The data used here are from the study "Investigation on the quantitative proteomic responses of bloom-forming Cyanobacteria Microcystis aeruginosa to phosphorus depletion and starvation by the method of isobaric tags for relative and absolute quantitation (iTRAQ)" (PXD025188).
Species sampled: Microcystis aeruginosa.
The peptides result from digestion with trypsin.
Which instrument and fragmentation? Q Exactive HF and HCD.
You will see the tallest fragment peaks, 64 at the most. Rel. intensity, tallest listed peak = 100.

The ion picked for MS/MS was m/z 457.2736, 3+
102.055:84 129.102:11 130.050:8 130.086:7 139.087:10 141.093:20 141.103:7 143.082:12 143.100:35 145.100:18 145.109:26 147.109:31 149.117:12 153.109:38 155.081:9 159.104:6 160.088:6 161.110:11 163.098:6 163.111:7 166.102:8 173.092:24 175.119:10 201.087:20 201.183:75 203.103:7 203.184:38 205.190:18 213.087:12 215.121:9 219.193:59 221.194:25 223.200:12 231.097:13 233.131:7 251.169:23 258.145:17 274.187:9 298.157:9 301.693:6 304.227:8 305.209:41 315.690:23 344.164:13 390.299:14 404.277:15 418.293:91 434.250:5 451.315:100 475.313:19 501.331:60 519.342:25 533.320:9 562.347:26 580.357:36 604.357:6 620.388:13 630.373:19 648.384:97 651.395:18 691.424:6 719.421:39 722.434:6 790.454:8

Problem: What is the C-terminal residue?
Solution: K (lysine).

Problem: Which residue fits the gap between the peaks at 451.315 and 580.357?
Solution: Gap: 129.042 | Match: glutamate (E) | Residue mass: 129.043

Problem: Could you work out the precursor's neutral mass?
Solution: The calculation (m/z − 1.00728) × 3 returns 1368.799 Da.

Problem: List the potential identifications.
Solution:
1. (itraq8)-LTEAAEK(itraq8) - 99%

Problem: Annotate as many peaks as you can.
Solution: y1 at 451.315, y2 at 580.357, y3 at 651.395, y4 at 722.434, b1 at 418.293, b2 at 519.342, b3 at 648.384, b4 at 719.421, b5 at 790.454, y2-H2O at 562.347, b2-H2O at 501.331, b3-H2O at 630.373, a1 at 390.299, a3 at 620.388, a4 at 691.424, immonium E at 102.055, whole tag at 305.209

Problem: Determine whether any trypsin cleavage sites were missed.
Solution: Missed sites: 0.

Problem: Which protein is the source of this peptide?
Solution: Chaperone protein DnaK (dnaK, B0JV83), residues 257 to 263.

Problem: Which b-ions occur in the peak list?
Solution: b1, b2, b3, b4 and b5.

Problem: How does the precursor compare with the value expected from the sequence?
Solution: That is an error of -6.1 ppm, since the calculated m/z is 457.2764.